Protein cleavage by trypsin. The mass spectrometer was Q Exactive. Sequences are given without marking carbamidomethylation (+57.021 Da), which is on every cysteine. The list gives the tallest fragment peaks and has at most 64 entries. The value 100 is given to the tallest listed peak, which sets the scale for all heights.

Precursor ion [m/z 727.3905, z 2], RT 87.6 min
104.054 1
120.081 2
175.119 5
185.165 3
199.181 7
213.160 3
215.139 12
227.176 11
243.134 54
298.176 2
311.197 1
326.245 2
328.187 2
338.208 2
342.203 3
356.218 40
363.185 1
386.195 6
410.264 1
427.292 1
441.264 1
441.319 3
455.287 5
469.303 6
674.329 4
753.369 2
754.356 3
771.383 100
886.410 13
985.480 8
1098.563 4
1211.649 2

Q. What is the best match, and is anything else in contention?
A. IELLVDPPAMAER
Assignment confidence: almost certain, 99%

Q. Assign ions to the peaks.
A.
- imm. M, 104.054
- y1, 175.119
- int. LV-CO, 185.165
- int. LL-CO, 199.181
- int. LV, 213.160
- a2, 215.139
- int. LL, 227.176
- b2, 243.134
- int. LLV, 326.245
- int. LVD, 328.187
- b3-H2O, 338.208
- b3, 356.218
- y7++, 386.195
- int. ELLV, 455.287
- b4, 469.303
- y6, 674.329
- y7-H2O, 753.369
- y7-NH3, 754.356
- y7, 771.383
- y8, 886.410
- y9, 985.480
- y10, 1098.563
- y11, 1211.649

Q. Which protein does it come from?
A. Flagellin modification protein FlmD (Pden_0088, A1AY61), residues 232 to 244.

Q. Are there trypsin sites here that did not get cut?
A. None were missed.

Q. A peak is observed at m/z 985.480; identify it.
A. The peak at m/z 985.480 is the ion y9, which here means the last 9 residues (VDPPAMAER), charge 1+.

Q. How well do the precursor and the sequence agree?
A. The calculated value is m/z 727.3896, and the resulting error is +1.2 ppm.